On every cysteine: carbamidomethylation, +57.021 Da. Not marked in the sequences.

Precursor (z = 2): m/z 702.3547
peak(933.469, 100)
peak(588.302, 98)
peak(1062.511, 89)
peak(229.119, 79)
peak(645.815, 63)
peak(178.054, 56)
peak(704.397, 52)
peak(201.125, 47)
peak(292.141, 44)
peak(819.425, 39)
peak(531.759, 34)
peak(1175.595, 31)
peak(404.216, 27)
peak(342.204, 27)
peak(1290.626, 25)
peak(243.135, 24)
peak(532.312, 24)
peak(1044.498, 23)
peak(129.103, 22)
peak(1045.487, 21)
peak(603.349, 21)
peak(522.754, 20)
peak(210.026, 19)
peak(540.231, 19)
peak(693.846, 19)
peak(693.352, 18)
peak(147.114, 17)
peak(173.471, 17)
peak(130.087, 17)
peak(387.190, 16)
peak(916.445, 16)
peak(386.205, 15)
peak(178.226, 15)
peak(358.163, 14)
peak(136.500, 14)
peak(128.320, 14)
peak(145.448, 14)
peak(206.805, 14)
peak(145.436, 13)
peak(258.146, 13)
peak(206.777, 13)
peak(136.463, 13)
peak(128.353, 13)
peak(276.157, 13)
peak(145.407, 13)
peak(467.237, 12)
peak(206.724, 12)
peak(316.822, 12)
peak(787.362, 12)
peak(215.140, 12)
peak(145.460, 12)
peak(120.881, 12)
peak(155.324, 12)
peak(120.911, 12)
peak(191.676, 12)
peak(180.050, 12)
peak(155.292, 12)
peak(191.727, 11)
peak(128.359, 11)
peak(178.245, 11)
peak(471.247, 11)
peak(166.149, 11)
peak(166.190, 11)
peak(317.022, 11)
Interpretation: IDIENDTAKQEK, firm, 99%
Calculated monoisotopic mass: 1402.6940 Da
Error: +0.6 ppm
Explained intensity: 69%
Backbone bonds with an ion: 11 of 11
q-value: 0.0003
Species: Kuenenia stuttgartiensis
Residues whose order the peaks leave open: none
Fragment assignments:
- y1, 147.114
- y2, 276.157
- y3, 404.216
- y4, 532.312
- y5, 603.349
- y6, 704.397
- y7, 819.425
- y8, 933.469
- y8²⁺, 467.237
- y9, 1062.511
- y9²⁺, 531.759
- y10, 1175.595
- y10²⁺, 588.302
- y11, 1290.626
- y11²⁺, 645.815
- b2, 229.119
- b3, 342.204
- b4, 471.247
- y1-H2O, 129.103
- y1-NH3, 130.087
- y2-H2O, 258.146
- y3-H2O, 386.205
- y3-NH3, 387.190
- y8-NH3, 916.445
- y9-H2O, 1044.498
- y9-NH3, 1045.487
- y9-H2O²⁺, 522.754
- a2, 201.125
- parent-H2O²⁺, 693.352
- parent-NH3²⁺, 693.846
- internal IE-CO, 215.140
- internal IE, 243.135
- internal DIE, 358.163

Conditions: Sample origin: Candidatus Kuenenia stuttgartensis. The enzyme used for digestion was trypsin. Setup: Orbitrap Fusion, HCD.